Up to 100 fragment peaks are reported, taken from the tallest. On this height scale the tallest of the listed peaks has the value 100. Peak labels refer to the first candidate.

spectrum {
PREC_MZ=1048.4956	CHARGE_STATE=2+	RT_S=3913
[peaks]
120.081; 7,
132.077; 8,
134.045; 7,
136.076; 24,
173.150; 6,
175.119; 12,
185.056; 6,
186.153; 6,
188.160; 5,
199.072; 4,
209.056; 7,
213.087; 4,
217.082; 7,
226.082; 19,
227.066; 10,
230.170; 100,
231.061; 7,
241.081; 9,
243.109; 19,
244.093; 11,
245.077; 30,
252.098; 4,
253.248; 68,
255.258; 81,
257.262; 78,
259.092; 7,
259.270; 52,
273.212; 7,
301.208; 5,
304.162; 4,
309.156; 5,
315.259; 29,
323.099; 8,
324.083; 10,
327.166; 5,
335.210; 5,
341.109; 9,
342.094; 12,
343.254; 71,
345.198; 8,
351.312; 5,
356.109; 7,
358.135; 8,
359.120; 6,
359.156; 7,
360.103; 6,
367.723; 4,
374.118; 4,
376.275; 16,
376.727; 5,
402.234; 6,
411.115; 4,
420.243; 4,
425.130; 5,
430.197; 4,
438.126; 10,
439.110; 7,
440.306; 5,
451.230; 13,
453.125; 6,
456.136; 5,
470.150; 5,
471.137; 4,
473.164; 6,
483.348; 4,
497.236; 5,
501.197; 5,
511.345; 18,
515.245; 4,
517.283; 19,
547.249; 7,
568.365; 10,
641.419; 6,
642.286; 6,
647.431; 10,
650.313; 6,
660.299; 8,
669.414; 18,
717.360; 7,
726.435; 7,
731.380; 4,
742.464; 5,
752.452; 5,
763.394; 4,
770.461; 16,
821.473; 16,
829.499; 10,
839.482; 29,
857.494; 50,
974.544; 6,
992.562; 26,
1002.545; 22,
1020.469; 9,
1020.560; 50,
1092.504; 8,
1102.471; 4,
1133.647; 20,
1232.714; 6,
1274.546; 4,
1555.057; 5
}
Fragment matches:
134.045 → y1
136.076 → imm. Y
230.170 → intact tag
245.077 → y2-H2O
315.259 → a1
327.166 → internal PAGT
342.094 → internal DDE-H2O
343.254 → b1
358.135 → internal NQD
359.120 → internal QDD
360.103 → internal DDE
374.118 → y3-H2O
440.306 → b2
473.164 → internal NQDD
483.348 → a3
511.345 → b3
515.245 → internal PAGTTS
568.365 → b4
641.419 → a5
669.414 → b5
742.464 → a6
752.452 → b6-H2O
770.461 → b6
829.499 → a7
839.482 → b7-H2O
857.494 → b7
992.562 → a8
1002.545 → b8-H2O
1020.560 → b8
1133.647 → b9
1232.714 → b10
Assignment: [TMT6plex]-IPAGTTSYLVNQDDEED (prob. 0.50) or [TMT6plex]-LPAGTTSYLVNQDDEED (prob. 0.50)
Precursor neutral mass: 2094.977 Da

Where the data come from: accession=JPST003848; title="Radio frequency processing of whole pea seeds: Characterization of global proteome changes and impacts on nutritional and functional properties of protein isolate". The sample derives from Lathyrus oleraceus subsp. oleraceus. Sample conditions: material: seed protein isolate. Proteolysis was carried out with trypsin. Instrument used: Q Exactive.